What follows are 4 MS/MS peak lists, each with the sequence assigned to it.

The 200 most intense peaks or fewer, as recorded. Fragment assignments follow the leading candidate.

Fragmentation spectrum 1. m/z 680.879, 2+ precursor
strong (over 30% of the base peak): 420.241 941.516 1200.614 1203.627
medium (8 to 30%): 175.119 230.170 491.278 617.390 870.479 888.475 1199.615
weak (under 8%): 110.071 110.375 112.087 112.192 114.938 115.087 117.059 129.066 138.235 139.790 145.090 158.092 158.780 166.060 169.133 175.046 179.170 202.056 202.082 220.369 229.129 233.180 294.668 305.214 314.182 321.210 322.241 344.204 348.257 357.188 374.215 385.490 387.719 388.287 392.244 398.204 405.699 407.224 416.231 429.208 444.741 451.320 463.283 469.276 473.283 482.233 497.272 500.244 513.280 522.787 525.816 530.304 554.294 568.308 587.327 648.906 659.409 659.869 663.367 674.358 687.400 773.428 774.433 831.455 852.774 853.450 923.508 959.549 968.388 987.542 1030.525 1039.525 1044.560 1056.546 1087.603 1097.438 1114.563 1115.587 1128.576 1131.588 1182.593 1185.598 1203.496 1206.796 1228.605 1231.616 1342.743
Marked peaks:
112.087,imm R-17
129.066,internal GA
158.092,y1-17
175.119,y1
202.082,internal SGG
229.129,y2-17
305.214,tag ion
357.188,y4-17
374.215,y4
392.244,a1
398.204,internal PVSGG
420.241,b1
463.283,a2
473.283,y5
491.278,b2
497.272,internal PVSGGV
513.280,y6-17
530.304,y6
587.327,y7
659.409,a4
674.358,y8
687.400,b4
773.428,y9
774.433,b5
831.455,b6
853.450,y10-17
870.479,y10
888.475,b7
923.508,y11-18
941.516,y11
959.549,a8
987.542,b8
1044.560,b9
Top hit: (tmtpro)-DAPVSGGVGAAR - 0.99
Protein: 3-hydroxyisobutyrate dehydrogenase, mitochondrial (Hibadh, Q99L13); Observed mass: 1359.743 Da; Termini: one end was not made by the enzyme

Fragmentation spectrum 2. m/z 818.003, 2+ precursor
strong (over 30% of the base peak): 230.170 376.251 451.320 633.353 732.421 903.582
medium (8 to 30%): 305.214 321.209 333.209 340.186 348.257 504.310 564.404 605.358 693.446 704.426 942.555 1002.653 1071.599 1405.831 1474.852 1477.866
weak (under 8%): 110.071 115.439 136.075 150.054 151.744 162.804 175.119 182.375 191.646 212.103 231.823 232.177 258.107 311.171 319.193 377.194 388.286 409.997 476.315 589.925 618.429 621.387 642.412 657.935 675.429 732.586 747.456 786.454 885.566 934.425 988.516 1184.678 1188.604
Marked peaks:
258.107,internal QE
305.214,tag ion
340.186,internal PIE
348.257,a1
376.251,b1
451.320,y1
476.315,a2
504.310,b2
564.404,y2
605.358,a3
633.353,b3
693.446,y3
704.426,a4
732.421,b4
885.566,y5-18
903.582,y5
942.555,b6
1002.653,y6
1071.599,b7
1184.678,b8
Top hit: (tmtpro)-AQEVPIEIK(tmtpro) - 0.99
Protein: Acyl-coenzyme A thioesterase 8 (Acot8, P58137); Observed mass: 1633.991 Da; Termini: one end was not made by the enzyme

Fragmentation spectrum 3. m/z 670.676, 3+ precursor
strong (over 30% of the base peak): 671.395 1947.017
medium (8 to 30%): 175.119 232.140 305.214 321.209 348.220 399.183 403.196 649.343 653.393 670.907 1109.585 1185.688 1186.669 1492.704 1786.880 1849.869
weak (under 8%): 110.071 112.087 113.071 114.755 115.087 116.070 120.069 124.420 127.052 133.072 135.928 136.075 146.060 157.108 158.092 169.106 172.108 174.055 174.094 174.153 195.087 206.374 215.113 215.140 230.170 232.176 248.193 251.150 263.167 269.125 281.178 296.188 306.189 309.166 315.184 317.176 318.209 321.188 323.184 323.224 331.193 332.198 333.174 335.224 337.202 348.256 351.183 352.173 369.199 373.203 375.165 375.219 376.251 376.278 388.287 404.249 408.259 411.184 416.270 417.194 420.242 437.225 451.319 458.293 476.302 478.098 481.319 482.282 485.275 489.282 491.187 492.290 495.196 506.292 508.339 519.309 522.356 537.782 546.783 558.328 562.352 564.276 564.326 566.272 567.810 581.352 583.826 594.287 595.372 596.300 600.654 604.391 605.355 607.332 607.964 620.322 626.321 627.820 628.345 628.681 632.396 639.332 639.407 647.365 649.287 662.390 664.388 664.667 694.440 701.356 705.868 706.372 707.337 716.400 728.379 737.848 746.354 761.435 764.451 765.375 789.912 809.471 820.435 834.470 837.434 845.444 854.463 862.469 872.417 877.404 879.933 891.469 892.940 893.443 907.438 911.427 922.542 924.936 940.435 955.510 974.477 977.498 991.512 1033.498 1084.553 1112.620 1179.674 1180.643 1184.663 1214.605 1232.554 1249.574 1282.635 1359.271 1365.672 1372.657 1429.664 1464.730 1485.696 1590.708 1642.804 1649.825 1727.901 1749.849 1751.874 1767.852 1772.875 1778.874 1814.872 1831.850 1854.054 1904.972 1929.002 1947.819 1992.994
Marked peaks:
110.071,imm H
112.087,imm R-17
157.108,y1-18
158.092,y1-17
175.119,y1
215.113,y2-17
232.140,y2
305.214,tag ion
323.184,b3-17^2
352.173,y3-17
369.199,y3
482.282,y4
537.782,b7-18^2
546.783,b7^2
558.328,b2-17
564.326,y5-17
581.352,y5
649.343,precursor-64^3
662.390,b3
664.388,y6-64
664.667,precursor-18^3
716.400,b4-17
728.379,y6
834.470,a5
845.444,b5-17
854.463,y7-64
862.469,b5
955.510,y8-64
974.477,b6-17
991.512,b6
1084.553,y9-64
1282.635,b8
1365.672,b9-64
1429.664,b9
1464.730,b10-64
1485.696,y13-64
1778.874,b12
Top hit: (tmtpro)-RNSAEETW(kyn)M(ox)VIHGR - 0.90
Protein: Cytochrome b5 type B (Cyb5b, Q9CQX2); Observed mass: 2009.006 Da

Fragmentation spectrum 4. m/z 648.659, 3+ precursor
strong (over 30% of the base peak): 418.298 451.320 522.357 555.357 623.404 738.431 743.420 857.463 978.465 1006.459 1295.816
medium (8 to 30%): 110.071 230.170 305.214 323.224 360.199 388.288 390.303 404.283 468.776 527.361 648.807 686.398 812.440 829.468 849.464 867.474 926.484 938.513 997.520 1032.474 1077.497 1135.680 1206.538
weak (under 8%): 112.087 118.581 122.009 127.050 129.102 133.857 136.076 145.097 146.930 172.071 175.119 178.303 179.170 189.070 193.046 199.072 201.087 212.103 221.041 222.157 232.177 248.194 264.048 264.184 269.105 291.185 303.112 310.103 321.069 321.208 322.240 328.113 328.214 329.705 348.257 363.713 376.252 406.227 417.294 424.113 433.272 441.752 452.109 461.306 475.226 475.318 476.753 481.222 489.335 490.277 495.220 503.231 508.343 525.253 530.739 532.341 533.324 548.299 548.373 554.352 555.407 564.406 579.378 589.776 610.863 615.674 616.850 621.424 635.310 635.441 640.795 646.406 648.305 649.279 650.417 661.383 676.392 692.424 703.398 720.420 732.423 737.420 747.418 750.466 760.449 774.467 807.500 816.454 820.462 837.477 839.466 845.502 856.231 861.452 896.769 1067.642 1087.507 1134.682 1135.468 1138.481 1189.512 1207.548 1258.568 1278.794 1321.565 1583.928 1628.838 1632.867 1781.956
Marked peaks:
110.071,imm H
172.071,internal GN
189.070,internal MG
193.046,internal C[+45.9877]A-28
201.087,internal AE
221.041,internal C[+45.9877]A
264.048,internal NC[+45.9877]
269.105,internal HM
303.112,internal MGN
305.214,tag ion
321.069,internal GNC[+45.9877]
390.303,a1
418.298,b1
451.320,y1
452.109,internal MGNC[+45.9877]
495.220,b6-17^2
522.357,y2
527.361,a2
530.739,b7-17^2
555.357,b2
623.404,y3
686.398,b3
720.420,y4-18
738.431,y4
743.420,b4
829.468,a5
849.464,y5-18
857.463,b5
867.474,y5
938.513,y6
978.465,a6
1006.459,b6
1077.497,b7
1087.507,y7
1189.512,b8-17
1206.538,b8
1207.548,b8 isotope
1258.568,y9
1321.565,b9
Top hit: [+304.2071]-IHMGNC[+45.9877]AEN[+0.9840]TAK[+304.2071] - 0.90
Protein: Acetyl-CoA acetyltransferase, mitochondrial (Acat1, Q8QZT1); Observed mass: 1942.955 Da

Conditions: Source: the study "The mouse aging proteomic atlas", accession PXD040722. Taxon: Mus musculus. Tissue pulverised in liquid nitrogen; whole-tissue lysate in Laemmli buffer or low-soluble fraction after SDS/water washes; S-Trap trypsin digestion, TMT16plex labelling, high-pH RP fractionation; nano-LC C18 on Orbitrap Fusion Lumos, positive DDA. Digestion protease: trypsin. Acquired on Orbitrap Fusion Lumos.